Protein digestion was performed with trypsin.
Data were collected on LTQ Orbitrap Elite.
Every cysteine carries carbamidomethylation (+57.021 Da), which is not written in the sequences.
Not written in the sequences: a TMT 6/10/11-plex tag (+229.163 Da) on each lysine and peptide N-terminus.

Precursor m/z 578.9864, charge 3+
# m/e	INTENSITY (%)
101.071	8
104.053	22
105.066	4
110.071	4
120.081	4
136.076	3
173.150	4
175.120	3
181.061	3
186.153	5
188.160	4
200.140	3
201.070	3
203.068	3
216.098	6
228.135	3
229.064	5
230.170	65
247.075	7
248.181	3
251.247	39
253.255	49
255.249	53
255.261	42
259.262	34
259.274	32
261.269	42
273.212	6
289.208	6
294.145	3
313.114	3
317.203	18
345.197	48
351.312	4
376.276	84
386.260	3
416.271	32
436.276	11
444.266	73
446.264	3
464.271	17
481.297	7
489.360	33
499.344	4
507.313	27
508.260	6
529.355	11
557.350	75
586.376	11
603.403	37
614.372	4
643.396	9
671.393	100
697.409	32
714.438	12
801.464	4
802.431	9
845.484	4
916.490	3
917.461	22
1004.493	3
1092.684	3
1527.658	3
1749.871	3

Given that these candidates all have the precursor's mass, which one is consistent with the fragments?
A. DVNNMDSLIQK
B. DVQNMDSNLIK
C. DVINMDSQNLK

Result: C, DVINMDSQNLK. Matching b and y ions: 3 for A, 4 for B and 10 for C.

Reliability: 0.99
Peak identities: 101.071 imm Q, 104.053 imm M, 200.140 int IN-CO, 203.068 int DS, 216.098 int SQ, 228.135 int IN, 230.170 whole tag, 247.075 int MD, 317.203 a1+, 345.197 b1+, 376.276 y1+, 416.271 a2+, 444.266 b2+, 489.360 y2+, 529.355 a3+, 557.350 b3+, 586.376 y3-NH3+, 603.403 y3+, 643.396 a4+, 671.393 b4+, 714.438 y4-NH3+, 801.464 y5-NH3+, 802.431 b5+, 916.490 y6-NH3+, 917.461 b6+, 1004.493 b7+